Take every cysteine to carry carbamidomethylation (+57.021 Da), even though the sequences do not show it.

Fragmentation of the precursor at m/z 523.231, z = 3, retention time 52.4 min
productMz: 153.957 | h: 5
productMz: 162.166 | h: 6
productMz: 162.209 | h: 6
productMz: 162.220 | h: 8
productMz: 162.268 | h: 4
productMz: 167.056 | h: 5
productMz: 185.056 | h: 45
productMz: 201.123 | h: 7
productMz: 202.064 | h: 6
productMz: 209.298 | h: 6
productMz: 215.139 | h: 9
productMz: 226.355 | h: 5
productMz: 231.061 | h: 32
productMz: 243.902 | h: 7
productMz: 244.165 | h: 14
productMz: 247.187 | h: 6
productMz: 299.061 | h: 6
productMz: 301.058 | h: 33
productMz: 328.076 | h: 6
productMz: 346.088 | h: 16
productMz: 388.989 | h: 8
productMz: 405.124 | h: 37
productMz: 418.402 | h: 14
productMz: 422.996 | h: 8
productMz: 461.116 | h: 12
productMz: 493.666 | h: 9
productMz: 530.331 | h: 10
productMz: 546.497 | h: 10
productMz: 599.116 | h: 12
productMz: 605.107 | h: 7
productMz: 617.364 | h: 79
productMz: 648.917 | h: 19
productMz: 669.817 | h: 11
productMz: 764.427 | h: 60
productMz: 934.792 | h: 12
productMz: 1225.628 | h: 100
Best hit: DDDDDDLFSSAKPK (99%)
Explained intensity: 36%; Bonds covered: 7 of 13; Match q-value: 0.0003; Protein: WASH complex subunit 2-like isoform X1 (LOC113112942, A0A6P6QMB3); Observed mass: 1566.671 Da; Stretches of unproven order: D5-L7, S10-K12, P13-K14
What each peak is: 244.165 [y_2] | 530.331 [y_5] | 617.364 [y_6] | 764.427 [y_7] | 231.061 [b_2] | 346.088 [b_3] | 461.116 [b_4] | 328.076 [b_3-H2O]

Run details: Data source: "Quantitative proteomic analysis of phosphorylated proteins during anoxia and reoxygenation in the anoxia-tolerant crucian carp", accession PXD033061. Sample source (organism): Carassius carassius. Recorded for this sample: material: brain; extract: phosphopeptides (TiO2 enrichment). Protein cleavage by trypsin. Acquired on Q Exactive.